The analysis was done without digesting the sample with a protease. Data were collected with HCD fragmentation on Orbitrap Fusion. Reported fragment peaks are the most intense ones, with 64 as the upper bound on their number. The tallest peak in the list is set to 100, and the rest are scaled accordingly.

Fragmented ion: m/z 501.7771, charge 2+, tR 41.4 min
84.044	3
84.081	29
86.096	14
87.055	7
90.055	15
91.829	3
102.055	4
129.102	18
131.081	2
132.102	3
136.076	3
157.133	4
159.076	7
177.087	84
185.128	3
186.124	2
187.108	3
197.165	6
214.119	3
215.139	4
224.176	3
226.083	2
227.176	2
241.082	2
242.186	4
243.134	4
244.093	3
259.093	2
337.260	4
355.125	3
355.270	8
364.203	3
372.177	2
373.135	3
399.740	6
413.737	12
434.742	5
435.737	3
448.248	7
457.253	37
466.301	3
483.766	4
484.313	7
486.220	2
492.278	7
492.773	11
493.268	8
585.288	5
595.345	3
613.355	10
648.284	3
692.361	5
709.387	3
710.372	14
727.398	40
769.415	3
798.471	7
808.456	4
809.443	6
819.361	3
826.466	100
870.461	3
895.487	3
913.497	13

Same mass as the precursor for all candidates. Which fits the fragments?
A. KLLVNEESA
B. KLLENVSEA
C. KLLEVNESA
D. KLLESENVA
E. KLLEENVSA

E; KLLEENVSA. The b and y ions that match come to 9 for A, 7 for B, 10 for C, 7 for D and 13 for E.

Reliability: 0.99
Peak assignments:
90.055 → y1
177.087 → y2
648.284 → y6
242.186 → b2
355.270 → b3
484.313 → b4
613.355 → b5
727.398 → b6
364.203 → b6++
826.466 → b7
413.737 → b7++
913.497 → b8
457.253 → b8++
159.076 → y2-H2O
224.176 → b2-H2O
337.260 → b3-H2O
466.301 → b4-H2O
595.345 → b5-H2O
709.387 → b6-H2O
710.372 → b6-NH3
808.456 → b7-H2O
809.443 → b7-NH3
895.487 → b8-H2O
448.248 → b8-H2O++
798.471 → a7
492.773 → parent-H2O++
493.268 → parent-NH3++
186.124 → internal NV-CO
187.108 → internal VS
214.119 → internal NV
215.139 → internal LE-CO
226.083 → internal EN-H2O
227.176 → internal LL
241.082 → internal EE-H2O
243.134 → internal LE
244.093 → internal EN
259.093 → internal EE
355.125 → internal EEN-H2O
372.177 → internal LEE
373.135 → internal EEN
486.220 → internal LEEN
84.044 → imm(E-H2O)
84.081 → imm(K-NH3)
86.096 → imm(L/I)
87.055 → imm(N)
102.055 → imm(E)